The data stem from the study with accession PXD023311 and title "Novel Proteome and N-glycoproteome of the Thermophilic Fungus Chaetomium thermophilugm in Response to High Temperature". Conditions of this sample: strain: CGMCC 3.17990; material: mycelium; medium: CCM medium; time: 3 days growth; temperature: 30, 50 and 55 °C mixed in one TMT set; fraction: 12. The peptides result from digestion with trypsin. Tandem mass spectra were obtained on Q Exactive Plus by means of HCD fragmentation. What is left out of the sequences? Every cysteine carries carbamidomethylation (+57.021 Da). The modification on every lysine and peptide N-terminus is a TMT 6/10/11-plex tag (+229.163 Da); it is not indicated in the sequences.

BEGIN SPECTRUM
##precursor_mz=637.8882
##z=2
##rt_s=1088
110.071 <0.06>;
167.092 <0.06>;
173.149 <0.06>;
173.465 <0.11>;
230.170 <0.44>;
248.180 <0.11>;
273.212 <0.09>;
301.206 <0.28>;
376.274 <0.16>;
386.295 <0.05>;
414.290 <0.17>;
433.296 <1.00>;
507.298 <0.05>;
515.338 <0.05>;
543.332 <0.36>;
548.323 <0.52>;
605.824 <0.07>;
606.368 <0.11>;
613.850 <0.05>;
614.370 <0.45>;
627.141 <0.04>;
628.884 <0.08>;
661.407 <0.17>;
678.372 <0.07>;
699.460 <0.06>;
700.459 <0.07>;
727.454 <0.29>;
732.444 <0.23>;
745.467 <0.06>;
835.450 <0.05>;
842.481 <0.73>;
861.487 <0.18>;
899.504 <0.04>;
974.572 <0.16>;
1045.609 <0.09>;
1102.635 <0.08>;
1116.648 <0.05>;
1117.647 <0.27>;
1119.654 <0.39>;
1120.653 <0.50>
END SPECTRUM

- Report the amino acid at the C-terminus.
  Lysine, K.

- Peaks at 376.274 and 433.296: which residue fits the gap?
  The observed gap, 57.022, agrees with the residue mass of glycine (G), 57.021.

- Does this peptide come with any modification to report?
  Yes, it is modified: deamidation on N6.

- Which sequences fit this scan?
  - ALEAIN[+0.9840]GK - 99%

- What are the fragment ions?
  cleaved tag 230.17; a1 273.21; b1 301.21; y1 376.27; a2 386.30; b2 414.29; y2 433.30; a3 515.34; b3 543.33; y3 548.32; b4 614.37; prec-H2O²⁺ 628.88; y4 661.41; a5 699.46; b5 727.45; y5 732.44; b6 842.48; y6 861.49; b7 899.50; y7 974.57